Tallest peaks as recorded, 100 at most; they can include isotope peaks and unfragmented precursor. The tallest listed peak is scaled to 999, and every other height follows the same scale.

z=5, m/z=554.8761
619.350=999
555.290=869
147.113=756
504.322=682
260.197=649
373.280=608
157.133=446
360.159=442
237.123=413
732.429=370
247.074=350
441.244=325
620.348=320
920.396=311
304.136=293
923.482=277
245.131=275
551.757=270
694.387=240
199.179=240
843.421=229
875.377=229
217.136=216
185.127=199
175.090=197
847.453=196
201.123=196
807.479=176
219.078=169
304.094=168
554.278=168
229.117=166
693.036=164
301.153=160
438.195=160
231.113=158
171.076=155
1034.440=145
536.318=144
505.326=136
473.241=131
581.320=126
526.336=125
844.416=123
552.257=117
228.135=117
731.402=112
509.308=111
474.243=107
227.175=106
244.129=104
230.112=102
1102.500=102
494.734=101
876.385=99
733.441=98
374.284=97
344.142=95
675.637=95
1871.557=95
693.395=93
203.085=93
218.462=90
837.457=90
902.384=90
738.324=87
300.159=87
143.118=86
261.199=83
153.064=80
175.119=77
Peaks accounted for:
- 147.113: y1
- 260.197: y2
- 373.280: y3
- 504.322: y4
- 619.350: y5
- 732.429: y6
- 847.453: y7
- 738.324: b6-NH3
- 875.377: b7-NH3
- 438.195: b7-NH3 2+
- 494.734: b8-NH3 2+
- 1102.500: b9-NH3
- 551.757: b9-NH3 2+
- 360.159: LDM internal
- 473.241: LDML internal
- 261.199: y2 isotope
- 374.284: y3 isotope
- 505.326: y4 isotope
- 552.257: b9-NH3 2+ isotope
- 620.348: y5 isotope
- 876.385: b7-NH3 isotope
Proposed sequence: QFDHLNHLNPDKFESTDLDMLIK - high
Modified residues: none; Formula: C123H188N32O39S; Cleavages seen: 7 of 22; Observed mass: 2769.344 Da

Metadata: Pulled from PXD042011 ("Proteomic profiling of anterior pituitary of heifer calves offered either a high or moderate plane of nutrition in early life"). The sample derives from Bos taurus. Recorded for this sample: material: anterior pituitary; time: 21 weeks of age. Enzyme used for proteolysis: trypsin. Peptides were fragmented with HCD and the spectra were recorded on Q Exactive HF.